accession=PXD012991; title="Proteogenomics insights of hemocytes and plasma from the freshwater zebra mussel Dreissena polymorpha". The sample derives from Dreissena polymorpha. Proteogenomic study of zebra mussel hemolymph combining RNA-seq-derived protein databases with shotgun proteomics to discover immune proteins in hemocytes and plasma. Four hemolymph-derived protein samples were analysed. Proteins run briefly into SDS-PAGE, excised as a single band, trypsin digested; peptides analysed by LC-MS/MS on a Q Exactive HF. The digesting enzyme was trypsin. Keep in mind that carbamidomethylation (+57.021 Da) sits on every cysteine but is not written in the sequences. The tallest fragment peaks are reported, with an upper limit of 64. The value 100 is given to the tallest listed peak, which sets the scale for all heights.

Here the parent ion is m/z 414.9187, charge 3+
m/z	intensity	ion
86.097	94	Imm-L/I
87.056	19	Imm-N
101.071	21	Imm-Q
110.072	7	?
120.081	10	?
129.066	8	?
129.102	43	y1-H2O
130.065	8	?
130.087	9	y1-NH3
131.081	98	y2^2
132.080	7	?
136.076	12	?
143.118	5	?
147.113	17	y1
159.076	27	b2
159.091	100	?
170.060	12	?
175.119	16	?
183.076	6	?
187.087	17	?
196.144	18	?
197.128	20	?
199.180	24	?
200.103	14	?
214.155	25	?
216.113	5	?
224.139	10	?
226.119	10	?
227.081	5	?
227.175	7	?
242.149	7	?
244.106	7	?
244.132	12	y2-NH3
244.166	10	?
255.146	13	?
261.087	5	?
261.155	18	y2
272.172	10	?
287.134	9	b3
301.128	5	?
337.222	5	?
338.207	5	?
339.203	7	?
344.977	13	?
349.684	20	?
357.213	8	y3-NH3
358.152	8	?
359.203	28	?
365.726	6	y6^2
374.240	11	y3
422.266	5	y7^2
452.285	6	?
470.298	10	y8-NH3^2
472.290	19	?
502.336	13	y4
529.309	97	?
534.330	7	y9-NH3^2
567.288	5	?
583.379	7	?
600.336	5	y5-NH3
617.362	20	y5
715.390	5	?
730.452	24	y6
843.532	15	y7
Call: SAQIIIDKLNK
Match confidence: 99%
Chemical formula: C55H99N15O17; Intensity explained: 44%; Backbone bonds with an ion: 9 of 10; Protein match: ELMO domain-containing protein (DPMN_175949, A0A9D4E635); Measured neutral mass: 1241.734 Da; Stretches of unproven order: S1-A2